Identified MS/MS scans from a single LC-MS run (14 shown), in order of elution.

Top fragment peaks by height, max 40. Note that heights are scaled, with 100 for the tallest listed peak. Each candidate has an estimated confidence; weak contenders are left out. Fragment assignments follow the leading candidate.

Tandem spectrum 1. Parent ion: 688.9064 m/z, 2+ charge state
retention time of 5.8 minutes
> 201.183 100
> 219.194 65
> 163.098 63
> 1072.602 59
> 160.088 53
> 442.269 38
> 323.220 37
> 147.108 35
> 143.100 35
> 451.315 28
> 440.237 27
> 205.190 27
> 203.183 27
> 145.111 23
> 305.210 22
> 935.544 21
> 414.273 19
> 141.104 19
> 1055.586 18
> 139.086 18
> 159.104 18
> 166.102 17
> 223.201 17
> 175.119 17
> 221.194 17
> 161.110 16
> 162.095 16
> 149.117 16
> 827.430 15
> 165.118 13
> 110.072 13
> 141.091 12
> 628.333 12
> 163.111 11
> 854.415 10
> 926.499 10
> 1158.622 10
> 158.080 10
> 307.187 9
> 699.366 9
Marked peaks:
m/z 442.269: b(1)
m/z 451.315: y(1)
m/z 305.210: cleaved tag
m/z 935.544: y(6)
m/z 414.273: a(1)
m/z 827.430: b(5)
m/z 110.072: immonium H
m/z 628.333: b(3)
m/z 926.499: b(6)
m/z 699.366: b(4)
Proposed peptide: (+304.21)-HGEAQVK(+304.21)
How sure: 0.99

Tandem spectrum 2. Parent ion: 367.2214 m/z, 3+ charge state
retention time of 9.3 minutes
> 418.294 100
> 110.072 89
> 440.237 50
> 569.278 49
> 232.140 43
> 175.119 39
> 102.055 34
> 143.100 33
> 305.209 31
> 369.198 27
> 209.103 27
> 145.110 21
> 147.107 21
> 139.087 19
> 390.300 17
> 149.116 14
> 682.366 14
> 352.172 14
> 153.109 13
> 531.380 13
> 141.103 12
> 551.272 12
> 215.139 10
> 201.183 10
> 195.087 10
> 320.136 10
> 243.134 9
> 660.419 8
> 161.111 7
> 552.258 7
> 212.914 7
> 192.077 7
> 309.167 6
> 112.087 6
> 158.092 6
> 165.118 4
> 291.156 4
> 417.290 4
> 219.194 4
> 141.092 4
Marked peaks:
m/z 418.294: b(1)
m/z 110.072: immonium H
m/z 440.237: y(4)
m/z 569.278: y(5)
m/z 232.140: y(2)
m/z 175.119: y(1)
m/z 102.055: immonium E
m/z 369.198: y(3)
m/z 209.103: internal AH
m/z 390.300: a(1)
m/z 682.366: y(6)
m/z 352.172: y(3)-NH3
m/z 531.380: b(2)
m/z 551.272: y(5)-H2O
m/z 215.139: internal IE-CO
m/z 195.087: internal HG
m/z 243.134: internal IE
m/z 660.419: b(3)
m/z 552.258: y(5)-NH3
m/z 112.087: immonium R-NH3
m/z 158.092: y(1)-NH3
Proposed peptide: (+304.21)-IIEAHGR
How sure: 0.99

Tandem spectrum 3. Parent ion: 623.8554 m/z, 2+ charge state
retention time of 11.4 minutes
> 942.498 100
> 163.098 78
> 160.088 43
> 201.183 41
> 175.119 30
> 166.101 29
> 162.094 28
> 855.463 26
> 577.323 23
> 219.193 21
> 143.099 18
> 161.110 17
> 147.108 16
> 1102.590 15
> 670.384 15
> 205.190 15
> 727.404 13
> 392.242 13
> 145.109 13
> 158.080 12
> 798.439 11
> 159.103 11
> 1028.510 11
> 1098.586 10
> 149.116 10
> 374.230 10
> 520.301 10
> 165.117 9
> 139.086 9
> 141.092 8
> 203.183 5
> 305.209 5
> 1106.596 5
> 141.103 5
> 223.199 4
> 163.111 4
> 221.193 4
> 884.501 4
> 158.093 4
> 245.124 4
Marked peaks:
m/z 175.119: y(1)
m/z 855.463: y(9)
m/z 577.323: b(4)
m/z 670.384: y(6)
m/z 727.404: y(7)
m/z 392.242: b(1)
m/z 798.439: y(8)
m/z 520.301: b(3)
m/z 305.209: cleaved tag
m/z 884.501: b(7)
m/z 158.093: y(1)-NH3
m/z 245.124: y(2)-NH3
Proposed peptide: (+304.21)-SGAGPPITSR
How sure: 0.99

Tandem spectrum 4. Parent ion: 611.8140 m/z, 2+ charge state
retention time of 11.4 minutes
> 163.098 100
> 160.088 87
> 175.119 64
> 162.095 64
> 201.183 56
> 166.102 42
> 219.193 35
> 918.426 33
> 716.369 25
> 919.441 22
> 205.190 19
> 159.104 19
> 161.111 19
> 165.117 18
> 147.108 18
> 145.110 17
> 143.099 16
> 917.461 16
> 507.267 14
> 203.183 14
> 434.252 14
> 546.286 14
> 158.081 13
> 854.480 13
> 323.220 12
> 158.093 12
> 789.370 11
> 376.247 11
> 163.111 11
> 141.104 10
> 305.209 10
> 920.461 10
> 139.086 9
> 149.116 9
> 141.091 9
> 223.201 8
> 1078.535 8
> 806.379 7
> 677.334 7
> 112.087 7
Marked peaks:
m/z 175.119: y(1)
m/z 434.252: b(1)
m/z 546.286: y(4)
m/z 158.093: y(1)-NH3
m/z 789.370: y(7)
m/z 305.209: cleaved tag
m/z 806.379: b(5)
m/z 677.334: b(4)
m/z 112.087: immonium R-NH3
Proposed peptide: (+304.21)-EAGDELER
How sure: 0.90

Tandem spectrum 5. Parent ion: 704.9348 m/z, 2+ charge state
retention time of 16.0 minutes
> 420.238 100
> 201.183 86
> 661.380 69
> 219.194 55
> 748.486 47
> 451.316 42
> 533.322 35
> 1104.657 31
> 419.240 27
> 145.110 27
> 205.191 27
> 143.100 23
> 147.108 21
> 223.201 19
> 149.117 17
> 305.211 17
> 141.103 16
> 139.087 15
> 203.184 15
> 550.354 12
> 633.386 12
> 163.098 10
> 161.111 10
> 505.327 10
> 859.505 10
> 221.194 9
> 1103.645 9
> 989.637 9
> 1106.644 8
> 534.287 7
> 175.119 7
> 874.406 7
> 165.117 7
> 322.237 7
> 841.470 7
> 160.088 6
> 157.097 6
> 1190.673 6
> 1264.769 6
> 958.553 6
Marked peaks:
m/z 420.238: b(1)
m/z 661.380: b(3)
m/z 748.486: y(4)
m/z 451.316: y(1)
m/z 533.322: b(2)
m/z 305.211: cleaved tag
m/z 633.386: a(3)
m/z 505.327: a(2)
m/z 989.637: y(6)
m/z 841.470: b(5)-H2O
m/z 958.553: b(6)
Proposed peptide: (+304.21)-DLQPTVK(+304.21)
How sure: 0.98

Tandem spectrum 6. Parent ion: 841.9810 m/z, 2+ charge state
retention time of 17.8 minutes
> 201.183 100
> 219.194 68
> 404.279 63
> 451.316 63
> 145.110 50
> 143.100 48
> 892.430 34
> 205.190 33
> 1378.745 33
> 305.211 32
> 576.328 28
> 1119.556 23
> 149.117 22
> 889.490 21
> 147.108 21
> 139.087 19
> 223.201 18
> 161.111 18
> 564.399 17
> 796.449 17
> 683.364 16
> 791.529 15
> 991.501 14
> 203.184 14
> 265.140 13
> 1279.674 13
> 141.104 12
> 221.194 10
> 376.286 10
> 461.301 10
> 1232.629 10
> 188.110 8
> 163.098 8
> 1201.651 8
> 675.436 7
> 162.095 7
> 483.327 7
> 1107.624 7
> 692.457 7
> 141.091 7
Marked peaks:
m/z 404.279: b(1)
m/z 451.316: y(1)
m/z 892.430: b(6)
m/z 305.211: cleaved tag
m/z 576.328: b(3)
m/z 1119.556: b(8)
m/z 564.399: y(2)
m/z 791.529: y(4)
m/z 991.501: b(7)
m/z 1279.674: y(9)
m/z 376.286: a(1)
m/z 461.301: b(2)
m/z 1232.629: b(9)
m/z 675.436: y(3)-NH3
m/z 1107.624: y(7)
m/z 692.457: y(3)
Proposed peptide: (+304.21)-VGDNSDVQIK(+304.21)
How sure: 0.99

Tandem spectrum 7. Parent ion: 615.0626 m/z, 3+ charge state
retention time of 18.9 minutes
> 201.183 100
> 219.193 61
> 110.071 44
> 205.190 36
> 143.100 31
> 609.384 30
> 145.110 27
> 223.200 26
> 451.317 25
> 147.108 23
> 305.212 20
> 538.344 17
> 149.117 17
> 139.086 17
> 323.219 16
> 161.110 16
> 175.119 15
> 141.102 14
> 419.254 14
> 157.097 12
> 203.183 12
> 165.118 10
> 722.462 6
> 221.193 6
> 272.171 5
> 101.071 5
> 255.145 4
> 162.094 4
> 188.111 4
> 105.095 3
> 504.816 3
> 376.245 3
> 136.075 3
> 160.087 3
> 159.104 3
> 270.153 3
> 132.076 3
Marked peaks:
m/z 609.384: y(3)
m/z 451.317: y(1)
m/z 305.212: cleaved tag
m/z 538.344: y(2)
m/z 722.462: y(4)
m/z 504.816: b(4)²⁺
Proposed peptide: (+304.21)-K(+304.21)AEALIASK(+304.21)
How sure: 0.90

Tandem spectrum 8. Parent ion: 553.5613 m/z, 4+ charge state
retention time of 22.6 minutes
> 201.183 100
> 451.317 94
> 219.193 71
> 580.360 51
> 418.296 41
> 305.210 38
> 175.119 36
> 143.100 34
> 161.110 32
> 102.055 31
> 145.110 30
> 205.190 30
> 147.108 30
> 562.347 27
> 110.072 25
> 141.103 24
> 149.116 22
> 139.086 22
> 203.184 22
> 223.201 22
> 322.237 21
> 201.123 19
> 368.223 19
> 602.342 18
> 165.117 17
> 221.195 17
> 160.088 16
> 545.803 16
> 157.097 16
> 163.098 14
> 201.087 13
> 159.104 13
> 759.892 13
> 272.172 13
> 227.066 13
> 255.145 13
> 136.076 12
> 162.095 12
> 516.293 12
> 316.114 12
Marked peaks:
m/z 451.317: y(1)
m/z 580.360: y(2)
m/z 305.210: cleaved tag
m/z 102.055: immonium E
m/z 562.347: y(2)-H2O
m/z 602.342: b(8)²⁺
m/z 545.803: b(7)²⁺
m/z 759.892: b(11)²⁺
m/z 316.114: internal AED
Proposed peptide: (+304.21)-ARPFQEGLAEDIEK(+304.21)
How sure: 0.90

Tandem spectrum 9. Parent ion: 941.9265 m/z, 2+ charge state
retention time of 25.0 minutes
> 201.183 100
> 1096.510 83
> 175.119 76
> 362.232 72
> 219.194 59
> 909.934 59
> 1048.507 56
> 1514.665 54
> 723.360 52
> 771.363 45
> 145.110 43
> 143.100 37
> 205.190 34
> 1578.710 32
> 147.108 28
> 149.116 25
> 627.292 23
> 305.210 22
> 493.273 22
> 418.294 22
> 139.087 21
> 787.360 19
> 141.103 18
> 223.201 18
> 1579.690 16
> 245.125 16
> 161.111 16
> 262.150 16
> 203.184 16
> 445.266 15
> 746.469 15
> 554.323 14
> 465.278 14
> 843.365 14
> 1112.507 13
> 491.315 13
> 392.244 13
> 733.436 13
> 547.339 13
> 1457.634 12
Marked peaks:
m/z 1096.510: y(10)
m/z 175.119: y(1)
m/z 362.232: b(1)
m/z 909.934: p-CH4SO²⁺
m/z 723.360: b(4)-CH4SO
m/z 627.292: y(5)
m/z 305.210: cleaved tag
m/z 787.360: b(4)
m/z 245.125: y(2)-NH3
m/z 262.150: y(2)
m/z 843.365: y(7)
m/z 1457.634: y(13)-CH4SO
Proposed peptide: (+304.21)-GM(+15.99)YDGPVSEFSMSR
How sure: 0.85
Runners-up: none of these (0.15)

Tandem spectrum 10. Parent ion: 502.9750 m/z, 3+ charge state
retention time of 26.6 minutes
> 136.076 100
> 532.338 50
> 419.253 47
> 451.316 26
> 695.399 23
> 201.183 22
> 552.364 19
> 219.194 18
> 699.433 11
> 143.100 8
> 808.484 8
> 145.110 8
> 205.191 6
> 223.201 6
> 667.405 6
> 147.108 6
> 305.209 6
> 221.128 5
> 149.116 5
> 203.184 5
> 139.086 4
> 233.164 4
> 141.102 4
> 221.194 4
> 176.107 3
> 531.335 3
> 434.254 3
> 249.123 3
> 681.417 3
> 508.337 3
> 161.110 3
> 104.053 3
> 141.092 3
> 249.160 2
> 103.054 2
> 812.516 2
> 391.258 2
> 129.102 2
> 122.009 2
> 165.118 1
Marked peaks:
m/z 136.076: immonium Y
m/z 532.338: b(2)
m/z 419.253: b(1)
m/z 451.316: y(1)
m/z 695.399: b(3)
m/z 552.364: y(2)
m/z 699.433: y(3)
m/z 808.484: b(4)
m/z 667.405: a(3)
m/z 305.209: cleaved tag
m/z 221.128: internal FT-CO
m/z 249.123: internal FT
m/z 681.417: y(3)-H2O
m/z 812.516: y(4)
m/z 391.258: a(1)
Proposed peptide: (+304.21)-NIYLFTK(+304.21)
How sure: 0.99

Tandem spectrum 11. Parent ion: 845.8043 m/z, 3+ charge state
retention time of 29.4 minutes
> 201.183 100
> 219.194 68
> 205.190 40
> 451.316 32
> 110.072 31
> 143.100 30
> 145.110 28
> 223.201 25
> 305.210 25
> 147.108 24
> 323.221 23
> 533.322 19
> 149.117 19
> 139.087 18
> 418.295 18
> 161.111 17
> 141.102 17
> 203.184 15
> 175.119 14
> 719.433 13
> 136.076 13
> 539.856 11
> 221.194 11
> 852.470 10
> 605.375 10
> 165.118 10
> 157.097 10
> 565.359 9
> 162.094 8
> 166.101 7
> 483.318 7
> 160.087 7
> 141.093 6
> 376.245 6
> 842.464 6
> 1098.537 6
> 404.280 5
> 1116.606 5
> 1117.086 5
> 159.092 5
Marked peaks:
m/z 451.316: y(1)
m/z 305.210: cleaved tag
m/z 533.322: b(2)
m/z 418.295: b(1)
m/z 719.433: b(7)²⁺
m/z 539.856: b(4)²⁺
m/z 852.470: y(5)
m/z 605.375: b(5)²⁺
m/z 565.359: y(2)
m/z 483.318: b(3)²⁺
m/z 842.464: b(9)²⁺
m/z 1098.537: y(7)
Proposed peptide: (+304.21)-IDK(+304.21)LMLDMDGTENK(+304.21)
How sure: 0.99

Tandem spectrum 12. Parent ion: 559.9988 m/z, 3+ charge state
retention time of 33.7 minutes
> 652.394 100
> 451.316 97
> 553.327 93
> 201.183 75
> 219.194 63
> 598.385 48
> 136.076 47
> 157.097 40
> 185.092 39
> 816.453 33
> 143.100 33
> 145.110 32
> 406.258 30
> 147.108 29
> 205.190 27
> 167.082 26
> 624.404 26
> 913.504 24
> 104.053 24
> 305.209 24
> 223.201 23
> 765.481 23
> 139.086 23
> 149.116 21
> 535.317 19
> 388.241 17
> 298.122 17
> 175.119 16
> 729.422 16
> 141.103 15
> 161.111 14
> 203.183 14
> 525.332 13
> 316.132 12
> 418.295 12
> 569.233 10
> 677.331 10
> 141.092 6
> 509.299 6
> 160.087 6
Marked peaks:
m/z 652.394: b(3)
m/z 451.316: y(1)
m/z 553.327: b(2)
m/z 598.385: y(2)
m/z 157.097: internal PS-CO
m/z 185.092: internal PS
m/z 816.453: y(4)
m/z 406.258: b(1)
m/z 167.082: internal PS-H2O
m/z 624.404: a(3)
m/z 913.504: y(5)
m/z 104.053: immonium M
m/z 305.209: cleaved tag
m/z 765.481: b(4)
m/z 535.317: b(2)-H2O
m/z 298.122: internal PSM-H2O
m/z 729.422: y(3)
m/z 525.332: a(2)
m/z 316.132: internal PSM
Proposed peptide: (+304.21)-TFVIPSMFK(+304.21)
How sure: 0.99

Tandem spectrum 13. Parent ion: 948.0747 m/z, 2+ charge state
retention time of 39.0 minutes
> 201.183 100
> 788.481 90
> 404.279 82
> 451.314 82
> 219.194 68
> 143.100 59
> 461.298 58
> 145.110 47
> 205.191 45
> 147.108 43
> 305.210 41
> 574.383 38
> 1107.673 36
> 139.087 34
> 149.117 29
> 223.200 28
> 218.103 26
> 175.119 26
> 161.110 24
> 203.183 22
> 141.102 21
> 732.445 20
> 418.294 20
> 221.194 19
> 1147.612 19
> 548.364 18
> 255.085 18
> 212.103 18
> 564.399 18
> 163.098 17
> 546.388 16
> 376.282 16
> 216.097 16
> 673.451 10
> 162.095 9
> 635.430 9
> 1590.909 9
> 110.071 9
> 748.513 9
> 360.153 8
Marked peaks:
m/z 788.481: b(5)
m/z 404.279: b(1)
m/z 451.314: y(1)
m/z 461.298: b(2)
m/z 305.210: cleaved tag
m/z 574.383: b(3)
m/z 1107.673: y(7)
m/z 1147.612: b(8)
m/z 564.399: y(2)
m/z 546.388: a(3)
m/z 376.282: a(1)
m/z 673.451: b(4)
m/z 635.430: y(3)
m/z 748.513: y(4)
m/z 360.153: internal DPF
Proposed peptide: (+304.21)-VGIVDPFDLALK(+304.21)
How sure: 0.99

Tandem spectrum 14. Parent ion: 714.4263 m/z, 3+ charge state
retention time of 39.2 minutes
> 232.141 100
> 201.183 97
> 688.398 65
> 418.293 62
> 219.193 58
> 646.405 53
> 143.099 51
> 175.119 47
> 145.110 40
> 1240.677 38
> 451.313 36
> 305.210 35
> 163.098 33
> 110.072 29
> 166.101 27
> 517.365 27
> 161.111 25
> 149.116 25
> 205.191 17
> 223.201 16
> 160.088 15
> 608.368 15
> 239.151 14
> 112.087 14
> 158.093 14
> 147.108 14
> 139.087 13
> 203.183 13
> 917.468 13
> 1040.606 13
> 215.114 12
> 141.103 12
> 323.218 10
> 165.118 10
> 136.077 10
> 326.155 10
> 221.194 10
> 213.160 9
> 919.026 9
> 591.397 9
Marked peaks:
m/z 232.141: y(2)
m/z 688.398: y(6)
m/z 418.293: b(1)
m/z 646.405: b(3)
m/z 175.119: y(1)
m/z 1240.677: y(11)
m/z 305.210: cleaved tag
m/z 517.365: b(2)
m/z 112.087: immonium R-NH3
m/z 158.093: y(1)-NH3
m/z 917.468: y(8)
m/z 215.114: y(2)-NH3
Proposed peptide: (+304.21)-LVEVRPLINDLLTEGR
How sure: 0.99

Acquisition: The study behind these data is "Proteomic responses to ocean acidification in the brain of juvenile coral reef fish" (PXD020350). Species sampled: Acanthochromis polyacanthus. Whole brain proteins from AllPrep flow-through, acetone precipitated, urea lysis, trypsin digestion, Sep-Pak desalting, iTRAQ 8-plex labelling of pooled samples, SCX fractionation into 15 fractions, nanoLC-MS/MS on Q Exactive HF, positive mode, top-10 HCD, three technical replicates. Recorded for this sample: material: whole brain; time: juvenile, 5 weeks old; extract: protein, tryptic peptides, SCX fractionated; mixed channels: control and elevated CO2 (short-term, long-term, inter-generational) for sensitive and tolerant parental phenotypes. The proteins were cleaved with trypsin. What were the spectra measured on? Q Exactive HF.